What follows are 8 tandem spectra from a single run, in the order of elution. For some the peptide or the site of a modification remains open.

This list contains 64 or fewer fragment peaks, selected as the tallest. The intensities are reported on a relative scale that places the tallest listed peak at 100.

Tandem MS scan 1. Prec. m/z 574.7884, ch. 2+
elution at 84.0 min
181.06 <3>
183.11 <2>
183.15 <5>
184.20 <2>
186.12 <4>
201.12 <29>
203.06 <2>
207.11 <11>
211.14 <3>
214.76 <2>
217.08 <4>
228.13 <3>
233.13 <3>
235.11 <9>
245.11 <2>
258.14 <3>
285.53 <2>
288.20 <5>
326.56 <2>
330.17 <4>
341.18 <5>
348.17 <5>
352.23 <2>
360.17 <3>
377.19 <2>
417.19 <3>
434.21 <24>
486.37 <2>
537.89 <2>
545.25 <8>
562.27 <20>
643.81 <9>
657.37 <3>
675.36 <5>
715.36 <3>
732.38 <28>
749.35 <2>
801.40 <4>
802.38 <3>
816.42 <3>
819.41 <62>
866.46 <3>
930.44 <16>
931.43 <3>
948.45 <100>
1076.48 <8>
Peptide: SIESGLQGW(ox)R - 75%
Labelled peaks:
377.19 → y2
434.21 → y3
562.27 → y4
675.36 → y5
732.38 → y6
819.41 → y7
948.45 → y8
201.12 → b2
330.17 → b3
715.36 → b7
360.17 → y2-17
417.19 → y3-17
545.25 → y4-17
801.40 → y7-18
802.38 → y7-17
930.44 → y8-18
931.43 → y8-17
183.11 → b2-18
217.08 → int(ES)
258.14 → int(SGL)

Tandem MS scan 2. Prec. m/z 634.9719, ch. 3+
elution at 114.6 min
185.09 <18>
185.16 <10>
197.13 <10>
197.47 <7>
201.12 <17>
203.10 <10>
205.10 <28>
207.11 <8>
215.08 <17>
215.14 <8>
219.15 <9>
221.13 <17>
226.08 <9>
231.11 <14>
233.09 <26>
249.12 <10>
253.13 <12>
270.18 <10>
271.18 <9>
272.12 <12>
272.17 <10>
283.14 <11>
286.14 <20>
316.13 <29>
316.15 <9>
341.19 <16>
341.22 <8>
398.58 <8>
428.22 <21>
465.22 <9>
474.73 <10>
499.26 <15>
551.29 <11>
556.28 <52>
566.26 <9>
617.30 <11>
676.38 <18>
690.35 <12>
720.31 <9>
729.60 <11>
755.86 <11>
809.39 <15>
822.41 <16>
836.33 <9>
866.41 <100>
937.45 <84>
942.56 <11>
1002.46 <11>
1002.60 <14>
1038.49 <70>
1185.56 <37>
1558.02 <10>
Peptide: MTTVDGLFTAGD(-h2o)GVGASGHK - 85%
Mods: dehydration on D12
Species: Chlorobaculum tepidum
Labelled peaks:
341.19 → y3
428.22 → y4
499.26 → y5
556.28 → y6
809.39 → y9
866.41 → y10
937.45 → y11
1038.49 → y12
1185.56 → y13
233.09 → b2
215.08 → b2-18
316.13 → b3-18
205.10 → a2
185.09 → int(TT-18)
201.12 → int(TV)
203.10 → int(TT)
221.13 → int(FT-28)
226.08 → int(AGD(-h2o))
231.11 → int(FT-18)
249.12 → int(FT)
272.12 → int(VDG)
286.14 → int(DGL)
316.15 → int(TVD)

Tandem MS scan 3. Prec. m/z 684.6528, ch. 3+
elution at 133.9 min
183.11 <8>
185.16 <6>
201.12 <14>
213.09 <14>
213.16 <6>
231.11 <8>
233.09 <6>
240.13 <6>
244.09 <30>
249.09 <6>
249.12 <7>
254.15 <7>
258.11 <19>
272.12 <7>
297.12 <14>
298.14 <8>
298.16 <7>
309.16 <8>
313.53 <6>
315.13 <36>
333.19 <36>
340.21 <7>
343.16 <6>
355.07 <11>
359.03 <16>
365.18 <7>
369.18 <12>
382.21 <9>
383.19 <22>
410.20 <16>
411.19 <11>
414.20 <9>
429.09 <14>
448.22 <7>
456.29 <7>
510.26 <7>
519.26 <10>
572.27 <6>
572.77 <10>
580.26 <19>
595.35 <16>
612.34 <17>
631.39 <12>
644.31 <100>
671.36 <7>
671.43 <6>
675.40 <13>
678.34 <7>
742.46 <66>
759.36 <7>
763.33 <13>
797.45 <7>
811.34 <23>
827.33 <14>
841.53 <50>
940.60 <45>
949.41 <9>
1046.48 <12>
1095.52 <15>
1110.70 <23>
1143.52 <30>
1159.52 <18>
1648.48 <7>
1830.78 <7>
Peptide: GADAVFTM(ox)VPPNMNAADWK at M+1 - 95%
Mods: oxidation on M8
Species: Chlorobaculum tepidum
Labelled peaks:
333.19 → y2
448.22 → y3
519.26 → y4
1046.48 → y9
1143.52 → y10
572.27 → y10(2+)
244.09 → b3
315.13 → b4
414.20 → b5
297.12 → b4-18
258.11 → int(ADA)
309.16 → int(PPN)
572.77 → y10(2+)+i

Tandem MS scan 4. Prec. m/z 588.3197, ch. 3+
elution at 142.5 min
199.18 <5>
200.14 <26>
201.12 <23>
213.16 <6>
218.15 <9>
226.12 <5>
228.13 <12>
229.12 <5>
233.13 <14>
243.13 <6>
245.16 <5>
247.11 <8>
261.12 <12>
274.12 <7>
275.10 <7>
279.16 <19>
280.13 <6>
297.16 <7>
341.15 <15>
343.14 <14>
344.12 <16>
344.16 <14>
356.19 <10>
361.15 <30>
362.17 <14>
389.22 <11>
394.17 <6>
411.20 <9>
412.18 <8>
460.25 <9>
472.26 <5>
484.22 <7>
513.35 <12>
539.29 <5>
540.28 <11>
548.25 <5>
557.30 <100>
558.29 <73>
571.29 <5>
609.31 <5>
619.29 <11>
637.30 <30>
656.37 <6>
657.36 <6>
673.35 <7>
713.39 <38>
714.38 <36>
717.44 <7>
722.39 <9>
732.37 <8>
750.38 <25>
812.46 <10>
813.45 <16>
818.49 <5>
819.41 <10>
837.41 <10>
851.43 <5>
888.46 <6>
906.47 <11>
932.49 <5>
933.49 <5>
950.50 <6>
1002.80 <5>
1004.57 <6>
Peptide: VTPYTFGALVGVPAGNAK at M+1 - 80%
Labelled peaks:
218.15 → y2
389.22 → y4
460.25 → y5
557.30 → y6
279.16 → y6(2+)
656.37 → y7
713.39 → y8
812.46 → y9
201.12 → b2
837.41 → b8
950.50 → b9
200.14 → y2-18
540.28 → y6-17
819.41 → b8-18
932.49 → b9-18
226.12 → int(PAG)
344.16 → int(TPY-18)
362.17 → int(TPY)
411.20 → int(PAGNA)
637.30 → int(PYTFGA)

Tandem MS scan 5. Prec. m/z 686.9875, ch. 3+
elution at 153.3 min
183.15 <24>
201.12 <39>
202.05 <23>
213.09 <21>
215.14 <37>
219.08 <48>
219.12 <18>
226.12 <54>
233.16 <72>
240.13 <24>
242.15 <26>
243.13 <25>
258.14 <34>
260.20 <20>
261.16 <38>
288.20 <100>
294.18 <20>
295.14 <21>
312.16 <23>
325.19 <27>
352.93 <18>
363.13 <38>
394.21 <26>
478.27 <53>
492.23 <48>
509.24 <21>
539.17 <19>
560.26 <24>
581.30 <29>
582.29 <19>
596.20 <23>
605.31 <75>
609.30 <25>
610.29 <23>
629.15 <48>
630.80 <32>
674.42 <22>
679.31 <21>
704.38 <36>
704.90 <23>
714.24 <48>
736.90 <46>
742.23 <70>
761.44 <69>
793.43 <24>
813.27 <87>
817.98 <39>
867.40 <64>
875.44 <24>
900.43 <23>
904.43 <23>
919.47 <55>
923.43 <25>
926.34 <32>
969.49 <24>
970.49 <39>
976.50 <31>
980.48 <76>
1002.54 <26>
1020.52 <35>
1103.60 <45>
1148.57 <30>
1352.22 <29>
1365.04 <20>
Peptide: AM(ox)LEDIAILTGGTVISEEK with an iron(III) ion in place of three protons (+52.911 Da); the site is not settled - 90%
Species: Chlorobaculum tepidum
Labelled peaks:
492.23 → y4
605.31 → y5
704.38 → y6
919.47 → y9
1020.52 → y10
219.08 → b2
629.15 → b5
742.23 → b6
813.27 → b7
926.34 → b8
258.14 → y2-18
394.21 → y7-18(2+)
714.24 → a6

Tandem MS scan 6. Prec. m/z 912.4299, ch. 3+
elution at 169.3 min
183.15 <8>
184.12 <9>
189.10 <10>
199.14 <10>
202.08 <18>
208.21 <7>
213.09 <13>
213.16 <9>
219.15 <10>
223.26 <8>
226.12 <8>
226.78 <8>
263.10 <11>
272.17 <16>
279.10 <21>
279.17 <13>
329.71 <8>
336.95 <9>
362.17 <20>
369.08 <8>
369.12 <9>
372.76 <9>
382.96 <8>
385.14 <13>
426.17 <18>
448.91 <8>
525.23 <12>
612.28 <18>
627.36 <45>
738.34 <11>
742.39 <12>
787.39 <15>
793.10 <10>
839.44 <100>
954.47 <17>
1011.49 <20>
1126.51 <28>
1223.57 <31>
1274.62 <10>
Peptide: YDFVVLFDVQDGNPN(deam)GDPDAGNLPR - 90%
Mods: deamidation on N15
Species: Chlorobaculum tepidum
Labelled peaks:
272.17 → y2
627.36 → y6
742.39 → y7
839.44 → y8
954.47 → y9
1011.49 → y10
1126.51 → y11
1223.57 → y12
612.28 → y12(2+)
279.10 → b2
426.17 → b3
525.23 → b4
199.14 → int(VV)
213.09 → int(PN(deam))
213.16 → int(VL)
263.10 → int(DF)
362.17 → int(DFV)
385.14 → int(PN(deam)GD)

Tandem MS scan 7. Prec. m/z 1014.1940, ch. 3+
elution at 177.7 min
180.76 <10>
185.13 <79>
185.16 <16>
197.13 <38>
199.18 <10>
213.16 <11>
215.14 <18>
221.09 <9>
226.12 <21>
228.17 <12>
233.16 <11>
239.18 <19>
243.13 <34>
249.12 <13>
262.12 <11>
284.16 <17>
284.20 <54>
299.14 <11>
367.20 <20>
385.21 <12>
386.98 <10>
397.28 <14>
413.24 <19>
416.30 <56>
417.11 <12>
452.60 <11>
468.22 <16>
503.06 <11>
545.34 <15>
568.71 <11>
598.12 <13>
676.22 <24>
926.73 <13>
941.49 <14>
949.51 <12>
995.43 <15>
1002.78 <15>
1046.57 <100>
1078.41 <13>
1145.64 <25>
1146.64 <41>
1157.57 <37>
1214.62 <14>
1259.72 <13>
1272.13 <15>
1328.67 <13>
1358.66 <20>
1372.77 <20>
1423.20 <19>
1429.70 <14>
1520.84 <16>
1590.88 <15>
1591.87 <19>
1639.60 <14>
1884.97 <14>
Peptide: LAVLEPAGAGNYYEAFNIVPSSMLDKLR at M+2 - 85%
Mods: none
Species: Chlorobaculum tepidum
Labelled peaks:
416.30 → y3
949.51 → y8
1046.57 → y9
1145.64 → y10
1372.77 → y12
1590.88 → y14
185.13 → b2
284.20 → b3
397.28 → b4
226.12 → int(PAG)
284.16 → int(VPS)
413.24 → int(AVLE)
468.22 → int(PAGAGN)
1146.64 → y10+i
1591.87 → y14+i

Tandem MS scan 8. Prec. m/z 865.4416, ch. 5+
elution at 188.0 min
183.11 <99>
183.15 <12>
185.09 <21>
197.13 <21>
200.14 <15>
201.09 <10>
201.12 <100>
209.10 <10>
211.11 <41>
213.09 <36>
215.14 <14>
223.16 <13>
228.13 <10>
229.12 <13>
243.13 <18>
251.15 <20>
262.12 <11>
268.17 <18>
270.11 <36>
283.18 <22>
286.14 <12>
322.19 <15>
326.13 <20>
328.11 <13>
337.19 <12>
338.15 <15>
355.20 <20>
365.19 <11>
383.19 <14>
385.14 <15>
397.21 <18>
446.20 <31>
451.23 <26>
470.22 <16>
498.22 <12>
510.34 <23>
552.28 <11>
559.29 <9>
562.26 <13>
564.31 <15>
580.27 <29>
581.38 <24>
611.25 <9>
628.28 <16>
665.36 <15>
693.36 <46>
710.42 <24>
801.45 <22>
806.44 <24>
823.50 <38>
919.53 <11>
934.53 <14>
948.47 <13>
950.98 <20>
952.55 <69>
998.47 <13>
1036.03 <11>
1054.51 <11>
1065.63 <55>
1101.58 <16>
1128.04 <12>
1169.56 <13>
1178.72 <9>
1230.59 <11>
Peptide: EVDPDGIMNPGKLEDYEALNHIFTPSFNLLELEAHILK at M+1 - 55%
Labelled peaks:
510.34 → y4
581.38 → y5
710.42 → y6
823.50 → y7
952.55 → y8
1065.63 → y9
1178.72 → y10
229.12 → b2
934.53 → y8-18
211.11 → b2-18
326.13 → b3-18
201.12 → a2
270.11 → int(PDG)
283.18 → int(PGK)
286.14 → int(DGI)
322.19 → int(AHI)
328.11 → int(DPD)
338.15 → int(EAH)
365.19 → int(LNH)
383.19 → int(PDGI)
385.14 → int(DPDG)
446.20 → int(PSFN)
451.23 → int(LEAH)
559.29 → int(PSFNL)
628.28 → int(PDGIMN)

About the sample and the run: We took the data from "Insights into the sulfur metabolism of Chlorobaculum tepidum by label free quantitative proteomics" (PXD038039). Taxon: Chlorobaculum tepidum TLS. Conditions of this sample: material: whole cell lysate; time: 40 hours post incubation. The proteins were cleaved with trypsin. Fragmentation used: HCD.